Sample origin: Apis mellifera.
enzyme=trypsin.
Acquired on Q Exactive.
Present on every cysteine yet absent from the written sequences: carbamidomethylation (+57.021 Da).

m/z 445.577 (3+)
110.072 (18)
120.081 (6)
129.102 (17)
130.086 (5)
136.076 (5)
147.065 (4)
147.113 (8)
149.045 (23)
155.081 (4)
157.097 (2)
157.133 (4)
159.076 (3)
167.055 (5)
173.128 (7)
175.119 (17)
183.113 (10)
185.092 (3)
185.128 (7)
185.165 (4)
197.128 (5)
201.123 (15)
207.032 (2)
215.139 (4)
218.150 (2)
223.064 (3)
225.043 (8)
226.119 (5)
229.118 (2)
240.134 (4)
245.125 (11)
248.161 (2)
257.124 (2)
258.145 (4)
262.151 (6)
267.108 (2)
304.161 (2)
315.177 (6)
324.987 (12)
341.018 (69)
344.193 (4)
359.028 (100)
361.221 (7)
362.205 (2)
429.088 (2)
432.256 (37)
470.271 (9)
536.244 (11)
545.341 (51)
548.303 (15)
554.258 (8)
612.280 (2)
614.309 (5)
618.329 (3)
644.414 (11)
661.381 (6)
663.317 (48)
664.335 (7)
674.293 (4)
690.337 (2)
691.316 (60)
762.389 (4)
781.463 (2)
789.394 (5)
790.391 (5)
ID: [Gln->pyro-Glu]-QANKEHVLAVSR
Certainty: very high
PTMs: cyclisation to pyroglutamate on the N-terminus
Chemical formula: C57H95N19O18
Explained intensity: 44%
Species: Apis mellifera
Precursor neutral mass: 1333.709 Da
Order not fixed by the main ion series: Q1-E5
Fragment annotation:
- 110.07: immonium H
- 155.08: a2
- 175.12: y1
- 240.13: int. AVS-H2O
- 245.13: y2-NH3
- 258.15: int. AVS
- 262.15: y2
- 344.19: y3-NH3
- 361.22: y3
- 432.26: y4
- 536.24: b5-H2O
- 545.34: y5
- 554.26: b5
- 644.41: y6
- 663.32: a6
- 674.29: b6-NH3
- 691.32: b6
- 762.39: a7
- 781.46: y7
- 790.39: b7